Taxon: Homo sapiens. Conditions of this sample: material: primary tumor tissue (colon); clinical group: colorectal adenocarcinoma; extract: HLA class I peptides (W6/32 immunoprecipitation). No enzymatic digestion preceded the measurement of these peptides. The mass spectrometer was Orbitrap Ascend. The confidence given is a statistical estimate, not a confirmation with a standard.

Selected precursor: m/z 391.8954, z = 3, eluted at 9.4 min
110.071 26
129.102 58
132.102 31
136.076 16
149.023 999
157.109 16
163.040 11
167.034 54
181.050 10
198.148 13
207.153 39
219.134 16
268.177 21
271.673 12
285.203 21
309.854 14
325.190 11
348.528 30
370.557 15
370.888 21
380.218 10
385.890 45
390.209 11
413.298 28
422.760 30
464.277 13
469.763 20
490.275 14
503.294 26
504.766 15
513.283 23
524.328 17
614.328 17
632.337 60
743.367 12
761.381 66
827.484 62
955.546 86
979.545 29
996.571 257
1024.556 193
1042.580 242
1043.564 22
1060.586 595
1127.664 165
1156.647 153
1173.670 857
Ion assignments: 132.102 (y1); 219.134 (y2); 503.294 (y4); 632.337 (y5); 761.381 (y6); 285.203 (b2); 413.298 (b3); 207.153 (b3^2); 271.673 (b4^2); 827.484 (b6); 955.546 (b7); 1042.580 (b8); 614.328 (y5-H2O); 743.367 (y6-H2O); 268.177 (b2-NH3); 198.148 (b3-H2O^2); 524.328 (b4-H2O); 469.763 (b7-NH3^2); 513.283 (b8-NH3^2); 385.890 (p-H2O^3); 1173.670 (p)
Shortlist:
  RKKEERQSL	0.99
Modifications: none
Elemental formula: C48H88N18O16
Monoisotopic mass: 1172.6626 Da
Precursor mass error: +1.5 ppm
Share of listed intensity explained: 38%
Bonds covered: 7 of 8
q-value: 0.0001
Source protein: Trinucleotide repeat-containing gene 18 protein (TNRC18, O15417)
Position in protein: 1897-1905
Protein's organism: Homo sapiens
Neutral mass: 1172.664 Da
Order not fixed by the main ion series: R1-K2